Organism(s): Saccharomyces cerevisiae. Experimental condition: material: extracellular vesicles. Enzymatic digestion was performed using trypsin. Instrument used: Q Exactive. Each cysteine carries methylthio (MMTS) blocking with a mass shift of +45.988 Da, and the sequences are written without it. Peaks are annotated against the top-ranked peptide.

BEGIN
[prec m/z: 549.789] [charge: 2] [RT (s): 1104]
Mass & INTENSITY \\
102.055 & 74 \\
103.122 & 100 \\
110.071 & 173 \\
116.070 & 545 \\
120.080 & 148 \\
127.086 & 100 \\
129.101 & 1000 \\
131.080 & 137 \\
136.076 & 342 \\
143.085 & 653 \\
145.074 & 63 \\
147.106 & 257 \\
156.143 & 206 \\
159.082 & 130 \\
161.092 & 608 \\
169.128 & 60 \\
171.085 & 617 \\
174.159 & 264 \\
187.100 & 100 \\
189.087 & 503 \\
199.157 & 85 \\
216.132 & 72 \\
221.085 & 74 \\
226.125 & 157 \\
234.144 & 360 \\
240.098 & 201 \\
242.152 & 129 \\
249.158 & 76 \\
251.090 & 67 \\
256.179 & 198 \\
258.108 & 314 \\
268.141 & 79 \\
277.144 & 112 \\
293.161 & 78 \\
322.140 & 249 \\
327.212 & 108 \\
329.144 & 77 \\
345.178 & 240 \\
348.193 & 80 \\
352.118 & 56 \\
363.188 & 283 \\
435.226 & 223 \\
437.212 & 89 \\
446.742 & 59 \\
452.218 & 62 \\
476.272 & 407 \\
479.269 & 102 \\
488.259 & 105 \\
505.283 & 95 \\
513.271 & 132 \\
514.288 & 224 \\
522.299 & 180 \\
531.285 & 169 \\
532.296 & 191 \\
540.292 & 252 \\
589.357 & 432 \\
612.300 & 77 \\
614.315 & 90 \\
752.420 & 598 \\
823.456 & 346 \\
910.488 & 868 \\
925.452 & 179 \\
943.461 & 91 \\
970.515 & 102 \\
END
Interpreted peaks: 234.144: y2 +SK, 363.188: y3 +E, 476.272: y4 +I, 589.357: y5 +L, 752.420: y6 +Y, 823.456: y7 +A, 910.488: y8 +S, 189.087: b2 +ST, 129.101: y1-H2O, 216.132: y2-H2O, 345.178: y3-H2O, 446.742: y8-H2O^2, 258.108: b3-H2O, 329.144: b4-H2O, 161.092: a2, 322.140: int. SAY, 348.193: int. AYL, 435.226: int. SAYL, 102.055: immonium E, 136.076: immonium Y
Best match: STSAYLIESK
Certainty: 99%
Mods: none; Monoisotopic mass: 1097.5605 Da; Explained intensity: 50%; Bonds covered: 7 of 9; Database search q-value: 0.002; Protein: ATP phosphoribosyltransferase (HIS1, P00498); Location: 191-200; Protein's organism: Saccharomyces cerevisiae; Order not shown by the fragments: S1-T2, S9-K10